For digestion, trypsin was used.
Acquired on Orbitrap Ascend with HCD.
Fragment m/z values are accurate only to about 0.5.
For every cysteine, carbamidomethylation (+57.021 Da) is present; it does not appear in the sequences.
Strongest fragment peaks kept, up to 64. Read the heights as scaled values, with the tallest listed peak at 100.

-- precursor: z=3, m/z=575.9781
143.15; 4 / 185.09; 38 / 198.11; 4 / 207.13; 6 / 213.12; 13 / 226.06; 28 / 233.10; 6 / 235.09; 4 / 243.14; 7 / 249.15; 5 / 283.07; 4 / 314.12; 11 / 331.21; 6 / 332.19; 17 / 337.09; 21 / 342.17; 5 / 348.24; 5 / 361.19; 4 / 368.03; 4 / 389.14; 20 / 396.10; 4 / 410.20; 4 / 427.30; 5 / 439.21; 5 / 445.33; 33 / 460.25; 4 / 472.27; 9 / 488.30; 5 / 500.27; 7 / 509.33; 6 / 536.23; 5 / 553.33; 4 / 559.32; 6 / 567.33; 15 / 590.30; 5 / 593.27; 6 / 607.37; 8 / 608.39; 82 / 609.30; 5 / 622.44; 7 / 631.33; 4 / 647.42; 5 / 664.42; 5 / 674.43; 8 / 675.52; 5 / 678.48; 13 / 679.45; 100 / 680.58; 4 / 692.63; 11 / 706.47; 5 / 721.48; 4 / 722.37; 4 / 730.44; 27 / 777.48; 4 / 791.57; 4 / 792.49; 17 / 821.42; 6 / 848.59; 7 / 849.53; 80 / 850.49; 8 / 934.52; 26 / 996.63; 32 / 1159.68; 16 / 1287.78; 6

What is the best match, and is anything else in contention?
VIEPQYFGLAYLFR[Label:13C(6)15N(4)]
Conf.: 0.99

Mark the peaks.
y1 = 185.09 | b2 = 213.12 | a3 or y2-H2O = 314.12 | y2 = 332.19 | b3 = 342.17 | y3-H2O = 427.30 | y3 = 445.33 | b5 = 567.33 | y4 = 608.39 | y4+i = 609.30 | y5 = 679.45 | y5+i = 680.58 | y11^2 = 692.63 | b6 = 730.44 | y6 = 792.49 | y7 = 849.53 | y7+i = 850.49 | b8 = 934.52 | y8 = 996.63 | y9 = 1159.68 | y10 = 1287.78

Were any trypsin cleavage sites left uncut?
It has none.

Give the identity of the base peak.
The peak at m/z 679.45 belongs to y5, i.e. the last 5 residues (AYLFR), charge 1+.

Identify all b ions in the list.
b2, b3, b5, b6 and b8.